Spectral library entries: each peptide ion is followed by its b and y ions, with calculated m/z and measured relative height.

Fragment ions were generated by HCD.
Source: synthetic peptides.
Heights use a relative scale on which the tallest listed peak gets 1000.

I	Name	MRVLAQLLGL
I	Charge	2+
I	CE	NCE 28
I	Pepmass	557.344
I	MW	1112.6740
M/Z | rel. int. | assignment
---: | ---: | ---:
132.1019 | 90 | y1
189.1234 | 320 | y2
288.1489 | 10 | b2
302.2074 | 110 | y3
350.2021 | 190 | b6++
406.7442 | 270 | b7++
415.2915 | 30 | y4
463.2862 | 40 | b8++
491.7970 | 30 | b9++
500.3014 | 50 | b4
543.3501 | 20 | y5
571.3384 | 70 | b5
699.3970 | 530 | b6
812.4811 | 1000 | b7
925.5652 | 430 | b8
982.5866 | 180 | b9

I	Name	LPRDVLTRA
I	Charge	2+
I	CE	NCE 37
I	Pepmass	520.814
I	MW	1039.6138
M/Z | rel. int. | assignment
---: | ---: | ---:
211.1441 | 91 | b2
246.1561 | 91 | y2
347.2037 | 91 | y3
367.2452 | 182 | b3
415.7458 | 182 | y7++
460.2878 | 182 | y4
464.2722 | 727 | y8++
476.2903 | 636 | b8++
482.2722 | 636 | b4
559.3562 | 636 | y5
581.3406 | 455 | b5
674.3832 | 1000 | y6
694.4246 | 727 | b6
795.4723 | 364 | b7

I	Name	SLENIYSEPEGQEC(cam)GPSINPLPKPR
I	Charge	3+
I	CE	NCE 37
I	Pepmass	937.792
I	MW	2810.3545
M/Z | rel. int. | assignment
---: | ---: | ---:
175.1190 | 110 | y1
201.1234 | 620 | b2
249.1634 | 30 | y4++
272.1717 | 460 | y2
330.1660 | 230 | b3
354.2318 | 30 | y6++
400.2667 | 60 | y3
411.2532 | 20 | y7++
444.2089 | 230 | b4
497.3195 | 1000 | y4
557.2930 | 160 | b5
559.8376 | 10 | y10++
588.3484 | 20 | y11++
610.4035 | 90 | y5
668.3637 | 20 | y12++
707.4563 | 700 | y6
732.8850 | 20 | y13++
796.9143 | 10 | y14++
821.4992 | 550 | y7
825.4250 | 90 | y15++
889.9464 | 40 | y16++
934.5833 | 120 | y8
938.4727 | 520 | y17++
1002.9940 | 20 | y18++
1021.6153 | 60 | y9
1046.5100 | 60 | y19++
1118.6681 | 310 | y10
1128.0417 | 50 | y20++
1175.6896 | 410 | y11
1184.5837 | 20 | y21++
1335.7202 | 350 | y12
1464.7628 | 190 | y13
1592.8213 | 40 | y14
1649.8428 | 70 | y15
1778.8854 | 30 | y16
1875.9381 | 80 | y17

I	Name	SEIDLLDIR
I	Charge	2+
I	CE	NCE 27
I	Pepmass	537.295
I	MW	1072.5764
M/Z | rel. int. | assignment
---: | ---: | ---:
175.1190 | 50 | y1
217.0819 | 1000 | b2
288.2030 | 400 | y2
315.2027 | 10 | y5++
330.1660 | 110 | b3
403.2299 | 200 | y3
429.2582 | 100 | y7++
445.1929 | 140 | b4
516.3140 | 310 | y4
558.2770 | 50 | b5
629.3981 | 320 | y5
671.3610 | 10 | b6
744.4250 | 790 | y6
857.5091 | 650 | y7

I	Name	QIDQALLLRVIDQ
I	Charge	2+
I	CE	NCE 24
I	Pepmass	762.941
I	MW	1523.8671
M/Z | rel. int. | assignment
---: | ---: | ---:
147.0764 | 220 | y1
242.1499 | 600 | b2
262.1034 | 580 | y2
357.1768 | 350 | b3
375.1874 | 270 | y3
474.2558 | 190 | y4
485.2354 | 150 | b4
485.3082 | 20 | y8++
526.3166 | 230 | b9++
556.2725 | 370 | b5
575.8508 | 1000 | b10++
630.3569 | 990 | y5
632.3928 | 480 | b11++
642.3695 | 30 | y11++
669.3566 | 310 | b6
689.9062 | 690 | b12++
698.9116 | 20 | y12++
743.4410 | 940 | y6
782.4407 | 310 | b7
856.5251 | 940 | y7
895.5247 | 290 | b8
969.6091 | 790 | y8
1040.6462 | 450 | y9
1051.6259 | 210 | b9
1150.6942 | 310 | b10
1168.7048 | 210 | y10
1263.7783 | 290 | b11
1283.7318 | 830 | y11
1378.8053 | 70 | b12
1396.8158 | 40 | y12

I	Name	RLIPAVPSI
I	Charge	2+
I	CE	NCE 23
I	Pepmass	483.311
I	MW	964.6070
M/Z | rel. int. | assignment
---: | ---: | ---:
132.1019 | 20 | y1
219.1339 | 30 | y2
316.1867 | 740 | y3
325.7210 | 10 | b6++
374.2474 | 10 | b7++
383.2765 | 40 | b3
551.3664 | 50 | b5
583.3450 | 20 | y6
650.4348 | 1000 | b6
834.5196 | 30 | b8

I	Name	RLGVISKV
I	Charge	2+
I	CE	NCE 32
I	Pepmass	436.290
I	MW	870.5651
M/Z | rel. int. | assignment
---: | ---: | ---:
118.0863 | 120 | y1
246.1812 | 230 | y2
313.7029 | 30 | b6++
327.2139 | 60 | b3
333.2133 | 120 | y3
377.7503 | 40 | b7++
426.2823 | 650 | b4
446.2973 | 30 | y4
539.3664 | 940 | b5
626.3984 | 1000 | b6
754.4934 | 230 | b7

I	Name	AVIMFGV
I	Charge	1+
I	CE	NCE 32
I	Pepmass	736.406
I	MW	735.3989
M/Z | rel. int. | assignment
---: | ---: | ---:
171.1128 | 260 | b2
175.1077 | 50 | y2
284.1969 | 1000 | b3
322.1761 | 230 | y3
415.2374 | 170 | b4
453.2166 | 50 | y4
562.3058 | 20 | b5
566.3007 | 20 | y5
619.3272 | 20 | b6

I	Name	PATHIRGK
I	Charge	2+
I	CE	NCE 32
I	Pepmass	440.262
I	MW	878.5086
M/Z | rel. int. | assignment
---: | ---: | ---:
147.1128 | 350 | y1
169.0972 | 500 | b2
204.1343 | 70 | y2
270.1448 | 160 | b3
305.6928 | 380 | y5++
338.6981 | 70 | b6++
356.2166 | 440 | y6++
360.2354 | 170 | y3
367.2088 | 130 | b7++
391.7352 | 350 | y7++
407.2037 | 60 | b4
473.3195 | 420 | y4
610.3784 | 650 | y5
676.3889 | 40 | b6
711.4260 | 1000 | y6
782.4631 | 790 | y7